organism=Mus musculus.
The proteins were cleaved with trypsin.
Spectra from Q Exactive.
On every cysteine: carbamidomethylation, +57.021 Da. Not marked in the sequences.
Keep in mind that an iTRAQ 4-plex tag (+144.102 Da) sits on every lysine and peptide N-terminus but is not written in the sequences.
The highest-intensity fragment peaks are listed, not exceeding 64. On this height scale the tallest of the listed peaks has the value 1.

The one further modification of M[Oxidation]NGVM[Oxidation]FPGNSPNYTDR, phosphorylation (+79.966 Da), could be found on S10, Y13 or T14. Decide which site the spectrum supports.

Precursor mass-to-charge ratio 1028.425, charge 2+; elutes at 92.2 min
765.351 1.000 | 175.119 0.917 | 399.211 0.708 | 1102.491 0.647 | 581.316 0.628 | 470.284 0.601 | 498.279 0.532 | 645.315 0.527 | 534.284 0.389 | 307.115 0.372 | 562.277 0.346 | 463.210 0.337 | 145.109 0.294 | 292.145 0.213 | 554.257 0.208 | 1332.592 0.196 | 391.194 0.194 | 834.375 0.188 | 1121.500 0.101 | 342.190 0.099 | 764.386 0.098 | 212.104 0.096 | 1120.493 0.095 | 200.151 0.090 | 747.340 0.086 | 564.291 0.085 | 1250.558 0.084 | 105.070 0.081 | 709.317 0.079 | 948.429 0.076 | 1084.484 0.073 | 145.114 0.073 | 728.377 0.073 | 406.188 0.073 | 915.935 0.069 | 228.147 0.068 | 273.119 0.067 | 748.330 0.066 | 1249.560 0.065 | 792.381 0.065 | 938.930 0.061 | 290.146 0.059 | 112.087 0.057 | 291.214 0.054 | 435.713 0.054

The signal assigned to y4 at 554.257 and y6 at 765.351 is compatible with S10 and not with Y13. Evidence: y3 at 391.194, y4 at 554.257 and y6 at 765.351. Fits S10. Does not fit T14. Site = S10; peptide = M[Oxidation]NGVM[Oxidation]FPGNS[Phospho]PNYTDR.

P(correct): 0.99
Peak assignments: 112.09 Imm-R-NH3 | 145.11 tag ion | 175.12 y1 | 212.10 int PN | 273.12 y2-NH3 | 290.15 y2 | 292.15 b1 | 342.19 b2-CH4SO | 391.19 y3 | 399.21 b3-CH4SO | 406.19 b2 | 463.21 b3 | 498.28 b4-CH4SO | 534.28 a4 | 554.26 y4 | 562.28 b4 | 645.32 b5-CH4SO | 709.32 b5 | 747.34 y6-H2O | 748.33 y6-NH3 | 765.35 y6 | 792.38 b6-CH4SO | 834.38 y7-H3PO4 | 1102.49 y10-H3PO4 | 1249.56 y11-H3PO4 | 1250.56 y11-H3PO4 isotope